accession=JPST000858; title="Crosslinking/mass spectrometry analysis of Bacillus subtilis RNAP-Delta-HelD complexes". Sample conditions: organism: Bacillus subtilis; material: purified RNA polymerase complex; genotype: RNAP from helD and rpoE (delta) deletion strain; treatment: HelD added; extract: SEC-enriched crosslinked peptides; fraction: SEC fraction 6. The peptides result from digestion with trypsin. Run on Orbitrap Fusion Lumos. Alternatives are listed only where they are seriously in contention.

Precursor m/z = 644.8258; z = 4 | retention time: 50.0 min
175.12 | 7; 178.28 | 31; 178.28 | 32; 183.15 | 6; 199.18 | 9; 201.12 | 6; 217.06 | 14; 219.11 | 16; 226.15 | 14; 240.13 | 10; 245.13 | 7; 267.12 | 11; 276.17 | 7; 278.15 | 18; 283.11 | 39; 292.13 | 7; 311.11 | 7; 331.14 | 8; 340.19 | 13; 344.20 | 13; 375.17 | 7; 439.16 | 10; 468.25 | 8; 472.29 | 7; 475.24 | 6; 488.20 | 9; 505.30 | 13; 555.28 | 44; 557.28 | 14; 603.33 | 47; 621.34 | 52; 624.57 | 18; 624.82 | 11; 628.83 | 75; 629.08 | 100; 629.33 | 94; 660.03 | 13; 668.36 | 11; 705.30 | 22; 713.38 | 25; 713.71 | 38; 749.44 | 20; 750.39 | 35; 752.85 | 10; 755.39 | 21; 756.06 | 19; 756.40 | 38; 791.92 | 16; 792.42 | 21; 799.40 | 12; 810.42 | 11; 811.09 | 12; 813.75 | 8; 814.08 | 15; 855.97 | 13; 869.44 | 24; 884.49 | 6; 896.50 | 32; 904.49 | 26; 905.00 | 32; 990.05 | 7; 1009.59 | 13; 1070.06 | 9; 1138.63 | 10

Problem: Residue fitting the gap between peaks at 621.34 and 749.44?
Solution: It works out to 128.10, which fits lysine (K) (residue mass 128.09).

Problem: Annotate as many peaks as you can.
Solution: 278.15 [y2], 283.11 [a2], 311.11 [b2], 331.14 [internal C[Carbamidomethyl]GL], 344.20 [internal PFV], 375.17 [b3-64], 439.16 [b3], 472.29 [internal KPFV], 475.24 [internal PFVM], 505.30 [y8(2+)], 557.28 [internal PKEMA], 603.33 [y15(3+)], 621.34 [y5], 628.83 [parent-64(4+)], 629.08 [parent-64(4+)+i], 629.33 [parent-64(4+)+2i], 660.03 [y17(3+)], 705.30 [b6-64], 713.38 [y18(3+)], 713.71 [y18(3+)+i], 749.44 [y6], 756.06 [y19(3+)], 756.40 [y19(3+)+i], 791.92 [y13(2+)], 792.42 [y13(2+)+i], 810.42 [y20(3+)], 855.97 [y14(2+)], 896.50 [y7], 904.49 [y15(2+)], 905.00 [y15(2+)+i], 1009.59 [y8], 1138.63 [y9]

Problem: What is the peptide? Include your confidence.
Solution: M[Oxidation]YQC[Carbamidomethyl]GLPKEMALELFKPFVMK
P(correct): 99%

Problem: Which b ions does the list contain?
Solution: b2 and b3.

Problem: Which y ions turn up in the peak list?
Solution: y2, y5, y6, y7, y8, y9, y13, y14, y15, y17, y18, y19 and y20.

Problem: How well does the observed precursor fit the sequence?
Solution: The mass error is +1.2 ppm, as the calculated m/z is 644.8251.

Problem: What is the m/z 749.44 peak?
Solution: The signal at m/z 749.44 corresponds to y6, namely the last 6 residues (KPFVMK), charge 1+.